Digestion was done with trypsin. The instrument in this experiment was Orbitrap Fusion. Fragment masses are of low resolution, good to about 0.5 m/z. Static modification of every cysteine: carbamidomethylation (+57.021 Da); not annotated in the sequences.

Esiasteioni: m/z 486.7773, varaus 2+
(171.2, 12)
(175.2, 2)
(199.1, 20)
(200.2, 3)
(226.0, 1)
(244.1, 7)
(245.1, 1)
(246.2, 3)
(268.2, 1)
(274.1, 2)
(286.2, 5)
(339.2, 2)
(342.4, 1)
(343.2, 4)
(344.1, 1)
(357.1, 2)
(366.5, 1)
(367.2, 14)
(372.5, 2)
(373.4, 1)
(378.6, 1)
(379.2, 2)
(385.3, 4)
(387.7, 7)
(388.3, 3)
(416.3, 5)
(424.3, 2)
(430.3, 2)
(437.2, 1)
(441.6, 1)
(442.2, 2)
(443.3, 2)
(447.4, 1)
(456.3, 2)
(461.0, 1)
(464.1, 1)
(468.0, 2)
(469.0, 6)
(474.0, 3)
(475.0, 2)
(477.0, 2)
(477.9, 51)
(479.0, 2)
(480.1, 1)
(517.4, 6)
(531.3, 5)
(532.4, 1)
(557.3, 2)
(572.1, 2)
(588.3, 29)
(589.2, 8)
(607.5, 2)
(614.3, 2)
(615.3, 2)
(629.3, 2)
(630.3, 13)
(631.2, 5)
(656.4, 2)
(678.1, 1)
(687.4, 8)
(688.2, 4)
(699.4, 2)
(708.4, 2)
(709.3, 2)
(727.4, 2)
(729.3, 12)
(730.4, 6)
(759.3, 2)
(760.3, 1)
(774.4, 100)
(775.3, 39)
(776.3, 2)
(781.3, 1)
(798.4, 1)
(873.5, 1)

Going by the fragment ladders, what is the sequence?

For the precursor at m/z 486.7773 in charge state 2+, the neutral mass is 971.540 Da.

y series, reading in from the C-terminus, initial value water plus a proton (19.018):
y2 246.2: +227.2 = a gap (could be A + R, or K/Q + V, or L/I + N, in either order)
y4 416.3: +170.1 = a gap (could be A + V, or G + L/I, in either order)
y6 588.3: +172.0 = a gap (could be A + T, or D + G, in either order)
y7 687.4: +99.1 = V
y8 774.4: +87.0 = S
From the final y ion to the whole peptide (MH+): 198.1 = a gap (could be P + T, or V + V, in either order)

b series, read from the N-terminus, beginning at a proton (1.007):
b2 199.1: +198.1 = a gap (could be P + T, or V + V, in either order)
b3 286.2: +87.1 = S
b4 385.3: +99.1 = V
b ion 614.3: +229.0 = a gap (could be D + N, or K/Q + T, in either order)
b ion 727.4: +113.1 = L/I
MH+ minus water minus the last b ion: 227.1 = a gap (could be A + R, or K/Q + V, or L/I + N, in either order)

Between the cleavages of b 614.3 and y 416.3, by the precursor mass: 57.0 = G

Putting the steps together: [198.1]SV[172.0]GL[227.2]. This is not a full sequence. L stands for leucine or isoleucine, which have the same mass.

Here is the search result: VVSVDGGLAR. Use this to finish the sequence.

VV accounts for the 198.1 gap (calc. 198.137).
DG accounts for the 172.0 gap (calc. 172.048).
AR accounts for the 227.2 gap (calc. 227.138).
Calculated mass 971.540 Da; observed 971.540 Da.

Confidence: strong
Lower-ranked matches: VVSVGDGLAR (very weak)
Peak identities under the best match:
* 774.4 = y8
* 477.9 = p-H2O^2
* 775.3 = y8 isotope
* 588.3 = y6
* 199.1 = b2
* 367.2 = b4-H2O
* 171.2 = a2
* 589.2 = y6 isotope
* 687.4 = y7
* 387.7 = y8^2
* 286.2 = b3
* 416.3 = y4
* 688.2 = y7 isotope
* 385.3 = b4
* 246.2 = y2
* 727.4 = b8
* 456.3 = y5-NH3
* 614.3 = b7